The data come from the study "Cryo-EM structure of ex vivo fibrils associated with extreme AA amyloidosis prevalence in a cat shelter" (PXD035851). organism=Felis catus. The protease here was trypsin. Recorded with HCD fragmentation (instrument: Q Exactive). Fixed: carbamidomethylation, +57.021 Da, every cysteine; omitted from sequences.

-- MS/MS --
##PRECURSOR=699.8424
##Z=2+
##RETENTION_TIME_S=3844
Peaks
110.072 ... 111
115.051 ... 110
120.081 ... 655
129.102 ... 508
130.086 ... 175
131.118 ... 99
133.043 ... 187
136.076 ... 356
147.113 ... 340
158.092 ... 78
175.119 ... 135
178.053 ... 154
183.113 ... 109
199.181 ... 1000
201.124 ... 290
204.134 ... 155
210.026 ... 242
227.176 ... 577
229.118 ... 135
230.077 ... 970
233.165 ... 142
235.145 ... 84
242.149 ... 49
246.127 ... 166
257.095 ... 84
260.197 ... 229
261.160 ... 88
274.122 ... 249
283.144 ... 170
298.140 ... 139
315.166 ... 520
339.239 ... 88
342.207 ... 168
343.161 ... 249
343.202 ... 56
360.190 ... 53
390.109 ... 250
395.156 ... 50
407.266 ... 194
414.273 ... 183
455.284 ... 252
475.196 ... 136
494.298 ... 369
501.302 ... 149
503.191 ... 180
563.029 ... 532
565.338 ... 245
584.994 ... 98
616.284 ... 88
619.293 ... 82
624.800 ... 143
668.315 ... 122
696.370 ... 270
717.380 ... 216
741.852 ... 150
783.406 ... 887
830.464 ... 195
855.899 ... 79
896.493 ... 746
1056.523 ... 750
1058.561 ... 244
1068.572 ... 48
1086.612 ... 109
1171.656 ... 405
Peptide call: GGDLCLSMASFLK [99%]
PTMs: only the fixed ones
Molecular formula: C60H99N15O19S2
Calculated monoisotopic mass: 1397.6683 Da
Mass error: +1.4 ppm
Share of listed intensity explained: 56%
Bond coverage: 11 of 12
Protein match: Acyl-CoA thioesterase 2 (LOC101092274, A0ABI8A1C5)
Observed mass: 1397.670 Da
Order not fixed by the main ion series: none
Annotated peaks: 115.051 [b2], 120.081 [imm F], 129.102 [y1-18], 130.086 [y1-17], 133.043 [imm C(cam)], 147.113 [y1], 183.113 [internal LS-18], 201.124 [internal LS], 229.118 [internal DL], 230.077 [b3], 233.165 [internal FL-28], 246.127 [internal LC-28], 260.197 [y2], 261.160 [internal FL], 274.122 [internal LC], 315.166 [a4], 343.161 [b4], 407.266 [y3], 475.196 [a5], 494.298 [y4], 503.191 [b5], 565.338 [y5], 616.284 [b6], 696.370 [y6], 783.406 [y7], 896.493 [y8], 1056.523 [y9]